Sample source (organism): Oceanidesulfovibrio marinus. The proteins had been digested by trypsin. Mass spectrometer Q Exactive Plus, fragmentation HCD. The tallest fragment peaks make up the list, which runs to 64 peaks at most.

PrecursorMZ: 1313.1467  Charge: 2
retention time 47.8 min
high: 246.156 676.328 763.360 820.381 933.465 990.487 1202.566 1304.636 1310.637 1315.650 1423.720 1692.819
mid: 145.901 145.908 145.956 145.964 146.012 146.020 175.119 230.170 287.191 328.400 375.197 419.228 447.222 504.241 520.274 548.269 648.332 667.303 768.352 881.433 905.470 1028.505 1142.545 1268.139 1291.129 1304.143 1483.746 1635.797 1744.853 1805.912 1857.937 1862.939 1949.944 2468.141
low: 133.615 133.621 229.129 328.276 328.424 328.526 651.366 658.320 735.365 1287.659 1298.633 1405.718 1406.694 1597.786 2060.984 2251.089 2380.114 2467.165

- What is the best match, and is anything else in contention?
  * (tmt)-GC(cam)TQSGLGPDLPANFITYEEAR: near certain, 99%

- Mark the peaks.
  b(10)	1202.566
y(12)	1423.720
b(7)	933.465
y(11)	1310.637
p-NH3^2	1304.636
y(2)	246.156
b(8)	990.487
b(11)	1315.650
y(15)	1692.819
b(4)	676.328
b(6)	820.381
b(5)	763.360
y(6)	768.352
y(1)	175.119
a(7)	905.470
y(3)	375.197
y(14)	1635.797
cleaved tag	230.170
p-H2O^2	1304.143
b(3)	548.269
b(2)	447.222
y(4)	504.241
y(5)	667.303
y(18)	1949.944
y(17)	1862.939
y(7)	881.433
y(9)	1142.545
a(4)	648.332
y(8)	1028.505
b(1)	287.191
y(16)	1805.912
b(15)	1744.853
a(3)	520.274
b(16)	1857.937
b(13)	1483.746
a(2)	419.228
a(5)	735.365
b(14)	1597.786
b(11)-NH3	1298.633
y(2)-NH3	229.129
b(4)-H2O	658.320
y(19)-NH3	2060.984
y(12)-NH3	1406.694
b(19)	2251.089
a(11)	1287.659
y(12)-H2O	1405.718
b(20)	2380.114